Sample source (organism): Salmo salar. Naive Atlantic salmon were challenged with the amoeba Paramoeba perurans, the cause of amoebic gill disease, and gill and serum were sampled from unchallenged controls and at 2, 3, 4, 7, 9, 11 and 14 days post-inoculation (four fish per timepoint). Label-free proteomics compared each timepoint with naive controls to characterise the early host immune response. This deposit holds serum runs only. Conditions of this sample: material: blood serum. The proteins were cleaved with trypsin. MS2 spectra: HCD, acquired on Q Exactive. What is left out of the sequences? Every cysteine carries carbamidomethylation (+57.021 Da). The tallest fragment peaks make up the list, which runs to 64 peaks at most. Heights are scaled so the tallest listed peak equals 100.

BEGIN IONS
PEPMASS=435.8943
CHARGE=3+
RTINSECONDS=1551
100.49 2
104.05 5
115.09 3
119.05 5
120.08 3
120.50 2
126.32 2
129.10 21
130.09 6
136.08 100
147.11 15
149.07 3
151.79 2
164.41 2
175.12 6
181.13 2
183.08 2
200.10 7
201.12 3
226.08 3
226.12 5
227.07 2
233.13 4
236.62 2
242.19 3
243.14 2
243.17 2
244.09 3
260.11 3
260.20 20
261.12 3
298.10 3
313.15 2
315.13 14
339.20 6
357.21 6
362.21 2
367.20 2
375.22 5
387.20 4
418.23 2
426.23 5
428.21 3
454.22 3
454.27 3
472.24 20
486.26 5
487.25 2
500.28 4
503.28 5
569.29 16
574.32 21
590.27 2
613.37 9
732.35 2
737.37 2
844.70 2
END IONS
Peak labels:
147.11  y1+ +K
260.20  y2+ +L
375.22  y3+ +D
503.28  y4+ +Q
574.32  y5+ +A
737.37  y6+ +Y
357.21  b3+ +DKL
472.24  b4+ +D
236.62  b4++
569.29  b5+ +P
732.35  b6+ +Y
129.10  y1-H2O+
130.09  y1-NH3+
242.19  y2-H2O+
243.17  y2-NH3+
486.26  y4-NH3+
243.14  y4-H2O++
226.12  b2-H2O+
339.20  b3-H2O+
200.10  AQ internal
233.13  PY-CO internal
244.09  QD internal
261.12  PY internal
315.13  AQD internal
428.21  AQDL internal
136.08  immonium Y
Best candidate: DKLDPYAQDLK
Assignment confidence: confident
Modified residues: none | Elemental formula: C58H92N14O20 | Matched intensity: 76% | Bonds covered: 8 of 10 | Residues whose order the peaks leave open: D1-L3